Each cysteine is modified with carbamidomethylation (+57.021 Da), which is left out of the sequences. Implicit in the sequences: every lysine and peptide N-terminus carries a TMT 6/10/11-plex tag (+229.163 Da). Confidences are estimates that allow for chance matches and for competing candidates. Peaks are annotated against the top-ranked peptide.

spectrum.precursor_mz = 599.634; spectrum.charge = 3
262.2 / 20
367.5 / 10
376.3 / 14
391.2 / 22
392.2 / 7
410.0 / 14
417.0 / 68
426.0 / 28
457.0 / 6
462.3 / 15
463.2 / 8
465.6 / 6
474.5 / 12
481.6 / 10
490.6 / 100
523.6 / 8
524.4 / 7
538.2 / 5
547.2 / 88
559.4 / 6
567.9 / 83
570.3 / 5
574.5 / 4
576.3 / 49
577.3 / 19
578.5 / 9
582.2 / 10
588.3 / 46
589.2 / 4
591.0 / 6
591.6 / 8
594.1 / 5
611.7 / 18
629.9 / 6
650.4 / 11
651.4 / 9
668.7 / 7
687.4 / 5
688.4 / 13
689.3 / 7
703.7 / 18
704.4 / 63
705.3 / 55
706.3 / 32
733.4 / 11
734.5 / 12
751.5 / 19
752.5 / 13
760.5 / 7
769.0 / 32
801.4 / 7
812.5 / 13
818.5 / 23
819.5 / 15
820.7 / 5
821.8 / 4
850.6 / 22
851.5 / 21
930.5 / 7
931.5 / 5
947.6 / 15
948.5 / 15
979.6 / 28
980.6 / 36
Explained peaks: 262.2 is y2 | 391.2 is y3 | 392.2 is y3 isotope | 410.0 is y7++ | 462.3 is y4 | 474.5 is y8++ | 490.6 is b7++ | 547.2 is b8++ | 559.4 is y5-NH3 | 574.5 is y10++ | 576.3 is y5 | 577.3 is y5 isotope | 611.7 is b9++ | 650.4 is b4 | 687.4 is y6-H2O | 705.3 is y6 | 706.3 is y6 isotope | 733.4 is b5-H2O | 751.5 is b5 | 801.4 is y7-NH3 | 818.5 is y7 | 819.5 is y7 isotope | 850.6 is b6 | 930.5 is y8-NH3 | 931.5 is y8-NH3 isotope | 947.6 is y8 | 979.6 is b7
Call: ADAYTVELENAESR
Probability correct: 99%
Modified residues: only the fixed ones | Molecular formula: C73[13C]4H122N19[15N]O29 | Calculated mass: 1795.8791 Da | Backbone bonds with an ion: 9 of 13 | Measured neutral mass: 1795.880 Da | Residues whose order the peaks leave open: A1-Y4, S13-R14

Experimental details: Sampled organism(s): Homo sapiens. Sample conditions: run type: fraction series; strain: Jurkat; material: cells; health: T-cell acute lymphoblastic leukemia cell line; time: 4 hours; tmt channels: vehicle (DMSO) x3, ALV1 1 µM, ALV2 1 µM; fraction: 14. The protein sample was treated with trypsin for digestion. For these measurements the instrument was Orbitrap Fusion Lumos and fragmentation was done by CID. Expect fragment mass errors of up to 0.5 m/z.